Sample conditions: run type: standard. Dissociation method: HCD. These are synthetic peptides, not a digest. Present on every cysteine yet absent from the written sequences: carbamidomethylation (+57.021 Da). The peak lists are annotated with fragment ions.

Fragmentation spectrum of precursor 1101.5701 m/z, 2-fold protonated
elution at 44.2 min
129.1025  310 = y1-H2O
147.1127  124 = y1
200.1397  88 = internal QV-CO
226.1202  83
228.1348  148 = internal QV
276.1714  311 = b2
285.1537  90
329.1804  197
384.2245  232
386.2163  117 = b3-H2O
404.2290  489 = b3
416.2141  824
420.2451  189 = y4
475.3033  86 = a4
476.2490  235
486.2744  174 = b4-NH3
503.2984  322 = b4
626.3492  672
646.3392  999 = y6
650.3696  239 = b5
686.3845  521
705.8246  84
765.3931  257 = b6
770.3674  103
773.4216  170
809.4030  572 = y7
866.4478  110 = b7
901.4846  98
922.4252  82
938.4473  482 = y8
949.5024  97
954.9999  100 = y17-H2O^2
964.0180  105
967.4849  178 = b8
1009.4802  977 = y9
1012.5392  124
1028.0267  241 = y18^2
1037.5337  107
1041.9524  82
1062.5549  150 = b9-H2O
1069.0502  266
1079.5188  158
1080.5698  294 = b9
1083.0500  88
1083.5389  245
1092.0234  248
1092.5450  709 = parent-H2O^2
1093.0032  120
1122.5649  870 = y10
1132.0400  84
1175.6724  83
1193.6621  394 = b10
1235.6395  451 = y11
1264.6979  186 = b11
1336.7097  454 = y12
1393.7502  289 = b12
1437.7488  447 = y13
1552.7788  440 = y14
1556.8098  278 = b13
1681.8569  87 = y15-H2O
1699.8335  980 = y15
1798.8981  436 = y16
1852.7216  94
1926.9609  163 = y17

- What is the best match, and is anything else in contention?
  {"FKQVFDTTLLAEYPESSVK": "99%"}

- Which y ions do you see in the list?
  y1, y4, y6, y7, y8, y9, y10, y11, y12, y13, y14, y15, y16, y17 and y18.

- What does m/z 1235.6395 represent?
  The peak at m/z 1235.6395 comes from y11, that is, the last 11 residues (LLAEYPESSVK), charge 1+.